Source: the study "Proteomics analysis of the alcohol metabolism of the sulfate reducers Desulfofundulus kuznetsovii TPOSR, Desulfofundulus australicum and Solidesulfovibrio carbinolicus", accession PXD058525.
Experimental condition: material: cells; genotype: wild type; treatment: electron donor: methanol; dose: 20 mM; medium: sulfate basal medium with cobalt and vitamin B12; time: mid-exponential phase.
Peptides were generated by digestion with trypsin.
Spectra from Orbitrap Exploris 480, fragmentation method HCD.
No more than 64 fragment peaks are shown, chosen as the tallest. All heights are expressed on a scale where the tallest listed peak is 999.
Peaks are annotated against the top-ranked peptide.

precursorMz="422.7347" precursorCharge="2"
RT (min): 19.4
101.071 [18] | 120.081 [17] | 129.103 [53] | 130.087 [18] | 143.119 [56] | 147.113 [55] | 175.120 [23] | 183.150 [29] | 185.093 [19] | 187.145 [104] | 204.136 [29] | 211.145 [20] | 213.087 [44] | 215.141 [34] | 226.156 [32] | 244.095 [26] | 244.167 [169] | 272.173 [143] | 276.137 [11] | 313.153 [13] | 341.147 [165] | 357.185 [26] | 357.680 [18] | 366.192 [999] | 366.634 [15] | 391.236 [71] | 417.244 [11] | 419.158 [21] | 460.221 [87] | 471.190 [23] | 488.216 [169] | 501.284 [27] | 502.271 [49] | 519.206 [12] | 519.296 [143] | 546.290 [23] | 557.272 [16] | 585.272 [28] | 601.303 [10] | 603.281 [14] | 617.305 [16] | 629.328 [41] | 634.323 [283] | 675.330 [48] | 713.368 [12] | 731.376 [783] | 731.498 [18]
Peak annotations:
101.071 imm Q
120.081 imm F
129.103 y1-H2O
130.087 y1-NH3
147.113 y1
183.150 a2
185.093 internal PD-CO
211.145 b2
213.087 internal PD
226.156 y2-H2O
244.095 internal DQ
244.167 y2
276.137 internal QF
341.147 internal PDQ
357.185 y6-H2O++
357.680 y6-NH3++
366.192 y6++
391.236 y3
488.216 internal PDQF
501.284 y4-H2O
502.271 y4-NH3
519.296 y4
585.272 internal PDQFP
601.303 b5
634.323 y5
713.368 y6-H2O
731.376 y6
Interpretation: IPDQFPK [0.99]
Modifications: none; Calculated mass: 843.4491 Da; Mass error: +6.9 ppm; Matched intensity: 81%; Bonds covered: 6 of 6; Protein: Fructose-1,6-bisphosphatase class 1 (fbp, A0A4P6HQT0); Neutral mass: 843.455 Da; Residues whose order the peaks leave open: none